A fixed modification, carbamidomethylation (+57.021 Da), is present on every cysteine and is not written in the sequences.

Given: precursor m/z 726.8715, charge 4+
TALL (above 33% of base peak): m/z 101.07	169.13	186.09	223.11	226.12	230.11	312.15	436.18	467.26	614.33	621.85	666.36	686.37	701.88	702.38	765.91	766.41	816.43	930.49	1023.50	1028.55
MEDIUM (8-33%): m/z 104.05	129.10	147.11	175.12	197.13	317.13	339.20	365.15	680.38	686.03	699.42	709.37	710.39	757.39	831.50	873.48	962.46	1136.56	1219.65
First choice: SYNAVDAQPVDLTQAAENSVHAVVHIR, probability 90%
Modified residues: none; Precursor error: +1.5 ppm; Backbone bonds with an ion: 10 of 26; Stretches of unproven order: S1-N3, V5-Q8, P9-V10, D11-L12, A16-V20, H21-I26
Explained peaks: y1 175.12, y7 831.50, y12²⁺ 666.36, y13²⁺ 701.88, y14²⁺ 765.91, y15²⁺ 816.43, y17²⁺ 930.49, y19²⁺ 1028.55, y19³⁺ 686.03, b3 365.15, b4 436.18, y6-NH3²⁺ 339.20, y14-NH3²⁺ 757.39, a2 223.11, int PV-CO 169.13, int NA 186.09, int PV 197.13, int QP 226.12, int TQ 230.11, int PVD 312.15, Q immonium 101.07, y19³⁺ isotope 686.37, y13²⁺ isotope 702.38, y14²⁺ isotope 766.41

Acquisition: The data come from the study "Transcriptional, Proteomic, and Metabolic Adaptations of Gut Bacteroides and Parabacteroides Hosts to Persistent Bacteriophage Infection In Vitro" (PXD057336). Digested with trypsin. Instrument: Orbitrap Exploris 480 (fragmentation by HCD).